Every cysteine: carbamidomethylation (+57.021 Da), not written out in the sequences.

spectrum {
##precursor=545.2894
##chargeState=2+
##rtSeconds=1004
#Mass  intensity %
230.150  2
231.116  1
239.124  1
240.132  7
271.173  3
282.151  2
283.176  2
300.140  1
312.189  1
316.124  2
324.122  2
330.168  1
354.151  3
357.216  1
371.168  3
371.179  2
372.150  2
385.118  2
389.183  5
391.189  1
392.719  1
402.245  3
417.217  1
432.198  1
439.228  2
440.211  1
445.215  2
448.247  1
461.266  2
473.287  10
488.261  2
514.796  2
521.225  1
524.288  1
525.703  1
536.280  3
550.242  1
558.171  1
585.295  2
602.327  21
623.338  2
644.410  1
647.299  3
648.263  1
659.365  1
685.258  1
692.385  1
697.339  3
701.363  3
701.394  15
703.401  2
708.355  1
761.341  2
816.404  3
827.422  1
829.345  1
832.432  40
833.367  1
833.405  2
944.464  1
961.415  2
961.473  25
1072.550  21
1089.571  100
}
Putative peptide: KEMVEANLR, firm, 99%
Molecular formula: C45H80N14O15S
Calculated mass: 1088.5648 Da
Explained intensity: 72%
Bonds covered: 6 of 8
Protein's organism: Caulobacter vibrioides
Measured neutral mass: 1088.564 Da
Residues the ladder does not order: N7-R9
Fragment ions: 402.25: y3, 473.29: y4, 602.33: y5, 701.39: y6, 832.43: y7, 961.47: y8, 389.18: b3, 488.26: b4, 271.17: y2-NH3, 585.30: y5-NH3, 944.46: y8-NH3, 240.13: b2-H2O, 371.18: b3-H2O, 230.15: a2, 536.28: p-H2O 2+, 1089.57: p, 231.12: int(MV)

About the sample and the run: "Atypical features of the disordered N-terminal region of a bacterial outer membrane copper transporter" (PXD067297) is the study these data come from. The specimen is from Caulobacter vibrioides NA1000. The sample: strain: NA1000; medium: PYE. The digesting enzyme was trypsin. Tandem mass spectra were obtained on timsTOF Pro.